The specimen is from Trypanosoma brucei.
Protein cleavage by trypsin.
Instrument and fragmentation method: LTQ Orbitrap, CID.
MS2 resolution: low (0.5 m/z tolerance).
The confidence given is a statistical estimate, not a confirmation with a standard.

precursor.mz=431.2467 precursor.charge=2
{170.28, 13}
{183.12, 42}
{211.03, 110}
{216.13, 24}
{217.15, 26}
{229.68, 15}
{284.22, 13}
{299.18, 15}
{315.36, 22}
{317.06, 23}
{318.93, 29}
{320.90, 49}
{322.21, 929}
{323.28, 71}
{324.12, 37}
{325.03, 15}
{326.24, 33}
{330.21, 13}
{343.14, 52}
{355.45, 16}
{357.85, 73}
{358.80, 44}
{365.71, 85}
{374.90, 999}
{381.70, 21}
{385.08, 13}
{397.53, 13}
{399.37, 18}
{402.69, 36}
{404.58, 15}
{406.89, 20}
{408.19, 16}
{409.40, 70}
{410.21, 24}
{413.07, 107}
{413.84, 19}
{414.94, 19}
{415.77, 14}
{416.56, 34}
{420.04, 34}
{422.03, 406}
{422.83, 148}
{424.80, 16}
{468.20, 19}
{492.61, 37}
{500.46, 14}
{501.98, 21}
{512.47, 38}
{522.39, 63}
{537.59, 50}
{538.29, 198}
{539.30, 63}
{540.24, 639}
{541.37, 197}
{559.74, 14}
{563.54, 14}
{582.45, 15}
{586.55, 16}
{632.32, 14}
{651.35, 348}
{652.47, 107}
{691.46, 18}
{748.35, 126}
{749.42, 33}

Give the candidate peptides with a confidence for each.
1) LPLTDFR, probability 0.95

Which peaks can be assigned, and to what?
{"183.12": "a2", "211.03": "b2", "322.21": "y2", "326.24": "y5^2+", "365.71": "y6-18^2+", "374.90": "y6^2+", "422.03": "p-18^2+", "522.39": "b5-18", "538.29": "y4", "539.30": "y4 M+1", "540.24": "b5", "541.37": "b5 M+1", "651.35": "y5", "652.47": "y5 M+1", "748.35": "y6", "749.42": "y6 M+1"}